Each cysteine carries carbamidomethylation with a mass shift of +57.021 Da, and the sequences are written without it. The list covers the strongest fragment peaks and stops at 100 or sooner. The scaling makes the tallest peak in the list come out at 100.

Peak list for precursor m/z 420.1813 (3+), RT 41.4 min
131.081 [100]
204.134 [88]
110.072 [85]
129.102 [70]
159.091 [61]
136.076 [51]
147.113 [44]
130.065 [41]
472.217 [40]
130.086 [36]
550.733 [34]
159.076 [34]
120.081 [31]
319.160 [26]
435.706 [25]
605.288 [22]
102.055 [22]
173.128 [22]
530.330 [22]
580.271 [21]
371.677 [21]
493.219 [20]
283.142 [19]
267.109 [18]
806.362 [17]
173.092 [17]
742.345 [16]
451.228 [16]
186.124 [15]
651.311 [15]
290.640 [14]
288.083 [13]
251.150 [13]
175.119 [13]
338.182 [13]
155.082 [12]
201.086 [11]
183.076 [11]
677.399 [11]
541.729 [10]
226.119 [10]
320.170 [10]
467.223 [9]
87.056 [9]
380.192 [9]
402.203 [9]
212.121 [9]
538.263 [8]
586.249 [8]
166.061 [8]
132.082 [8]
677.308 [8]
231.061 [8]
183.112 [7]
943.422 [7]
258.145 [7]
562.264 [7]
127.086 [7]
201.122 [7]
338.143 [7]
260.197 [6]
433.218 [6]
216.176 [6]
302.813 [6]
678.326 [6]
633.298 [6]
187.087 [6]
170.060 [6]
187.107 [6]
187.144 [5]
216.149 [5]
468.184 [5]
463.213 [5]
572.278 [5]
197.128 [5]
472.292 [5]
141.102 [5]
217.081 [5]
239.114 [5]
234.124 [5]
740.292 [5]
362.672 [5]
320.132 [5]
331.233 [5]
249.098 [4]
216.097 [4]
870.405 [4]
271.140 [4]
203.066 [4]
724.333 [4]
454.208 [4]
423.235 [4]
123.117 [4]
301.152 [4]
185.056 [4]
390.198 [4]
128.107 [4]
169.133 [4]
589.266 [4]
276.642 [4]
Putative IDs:
  SADDGAHSQNEK | 0.99
Elemental formula: C48H75N17O23; Monoisotopic mass: 1257.5222 Da; Matched intensity: 39%; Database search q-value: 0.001; Protein match: Cytosolic non-specific dipeptidase (Cndp2, Q9D1A2); Protein's organism: Mus musculus; Neutral mass: 1257.522 Da; Cleavage: one end was not made by the enzyme; Residues whose order the peaks leave open: G5-A6, S8-Q9, N10-E11
Fragment assignments: 87.056 (imm N) | 102.055 (imm E) | 110.072 (imm H) | 129.102 (y1-H2O) | 130.086 (y1-NH3) | 131.081 (a2) | 147.113 (y1) | 159.076 (b2) | 187.087 (y3-NH3++) | 258.145 (y2-H2O) | 288.083 (internal DDG) | 362.672 (y6-H2O++) | 371.677 (y6++) | 390.198 (y3) | 435.706 (y8++) | 493.219 (y9++) | 541.729 (y10-H2O++) | 550.733 (y10++) | 586.249 (y11++) | 605.288 (y5) | 724.333 (y6-H2O) | 742.345 (y6) | 870.405 (y8)

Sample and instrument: The sample was taken from Mus musculus. The study asks whether glycolipid- and galectin-driven (GL-Lect) endocytosis operates in mouse intestinal enterocytes. Galectins in jejunum enterocyte lysates were enriched with lactose beads and identified by MS. His-tagged galectin-3 bound to jejunum (versus PBS alone) was pulled down with Ni-NTA to identify its binding partners. Sample conditions: strain: C57BL/6; material: jejunum enterocytes. Digestion of the proteins employed trypsin. How were the ions fragmented? By HCD.